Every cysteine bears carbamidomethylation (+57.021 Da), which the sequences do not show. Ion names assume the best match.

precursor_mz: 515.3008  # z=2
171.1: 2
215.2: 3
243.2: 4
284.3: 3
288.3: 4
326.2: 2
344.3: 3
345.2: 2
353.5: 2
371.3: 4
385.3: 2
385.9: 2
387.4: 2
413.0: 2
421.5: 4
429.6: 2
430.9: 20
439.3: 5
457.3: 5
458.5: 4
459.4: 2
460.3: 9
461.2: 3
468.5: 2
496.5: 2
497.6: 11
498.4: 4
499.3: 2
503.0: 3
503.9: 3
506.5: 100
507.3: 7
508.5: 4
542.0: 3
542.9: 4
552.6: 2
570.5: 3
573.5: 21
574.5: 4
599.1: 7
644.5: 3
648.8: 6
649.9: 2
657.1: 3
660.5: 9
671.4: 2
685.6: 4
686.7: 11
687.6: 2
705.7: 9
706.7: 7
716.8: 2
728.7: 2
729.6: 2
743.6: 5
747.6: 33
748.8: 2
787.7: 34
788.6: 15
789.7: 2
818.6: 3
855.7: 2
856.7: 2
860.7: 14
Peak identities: y(2) 288.3, y(4) 460.3, y(5) 573.5, y(6) 686.7, y(7) 787.7, b(2) 243.2, b(3) 344.3, b(4) 457.3, b(5) 570.5, b(6) 685.6, b(8) 855.7, b(4)-18 439.3, a(2) 215.2, precursor-18^2 506.5, y(4) iso1 461.2, y(5) iso1 574.5, y(6) iso1 687.6, y(7) iso1 788.6
Hits:
* LETIIN[+0.9840]GIR, 99%
Mods: deamidation on N6
Formula: C45H80N12O15
Theoretical neutral mass: 1028.5866 Da
Precursor error: +0.4 ppm
Intensity explained: 52%
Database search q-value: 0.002
Protein: Uncharacterized protein GRXc5-1 (GRXc5-2, D8RV58)
Observed mass: 1028.587 Da
Residues the ladder does not order: L1-E2

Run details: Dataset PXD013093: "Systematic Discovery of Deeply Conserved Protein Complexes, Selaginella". The biological material was derived from Selaginella moellendorffii. Recorded for this sample: run type: fraction series; material: green tissue; extract: native protein extract, size exclusion chromatography; fraction: SEC fraction 30. Proteins were cut into peptides with trypsin. Which instrument? Orbitrap Fusion Lumos. The fragment scans are low resolution (about ±0.5 m/z).